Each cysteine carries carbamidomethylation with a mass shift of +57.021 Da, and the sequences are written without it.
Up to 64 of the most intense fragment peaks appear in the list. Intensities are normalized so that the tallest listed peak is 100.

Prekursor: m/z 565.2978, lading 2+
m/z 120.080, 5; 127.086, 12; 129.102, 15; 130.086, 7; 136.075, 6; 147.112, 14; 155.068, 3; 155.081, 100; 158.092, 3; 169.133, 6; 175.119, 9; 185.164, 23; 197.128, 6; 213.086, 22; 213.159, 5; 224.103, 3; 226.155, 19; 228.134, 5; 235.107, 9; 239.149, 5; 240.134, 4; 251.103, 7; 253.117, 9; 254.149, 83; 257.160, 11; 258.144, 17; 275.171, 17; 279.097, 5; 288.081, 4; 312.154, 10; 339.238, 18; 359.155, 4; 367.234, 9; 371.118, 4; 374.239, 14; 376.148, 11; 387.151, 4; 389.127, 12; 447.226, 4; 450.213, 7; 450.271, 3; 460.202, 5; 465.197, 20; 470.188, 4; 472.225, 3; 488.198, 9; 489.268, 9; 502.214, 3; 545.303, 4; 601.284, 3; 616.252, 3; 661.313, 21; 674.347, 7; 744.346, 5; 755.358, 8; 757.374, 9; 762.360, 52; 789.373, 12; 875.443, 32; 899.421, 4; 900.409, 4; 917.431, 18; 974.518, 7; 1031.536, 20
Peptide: VIQDEQLER
ID confidence: 90%
Elemental formula: C47H80N14O18
Calculated monoisotopic mass: 1128.5775 Da
Error: +3.1 ppm
Intensity explained: 12%
Bond coverage: 5 of 8
Residues whose order the peaks leave open: V1-I2, Q6-E8
Identified fragments:
158.09 y(1)-NH3
175.12 y(1)
185.16 a(2)
213.16 b(2)
450.21 y(7)-H2O^2+
545.30 y(4)
674.35 y(5)
789.37 y(6)
899.42 y(7)-H2O
900.41 y(7)-NH3
917.43 y(7)
Likely interfering peptide: PGVITGDDVQK, 2+, precursor 564.80. Ions: y(1) 147.11, b(2) 155.08, b(3) 254.15, y(2) 275.17, b(4) 367.23, y(3) 374.24, y(4) 489.27, y(6) 661.31, b(8) 755.36, y(7) 762.36, y(8) 875.44, y(9) 974.52, y(10) 1031.54

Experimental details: In terms of species, the sample is from Homo sapiens. Sample details: strain: HEK 293 Jump In T-REx; material: cells; genotype: overexpression of strep-HA-tagged SLC15A3; treatment: doxycycline induction; dose: 1 µg/mL doxycycline; time: 24 h induction; medium: high-glucose DMEM with 10% FBS; extract: StrepTactin affinity purification. Digestion enzyme: trypsin. Measured on Q Exactive (HCD).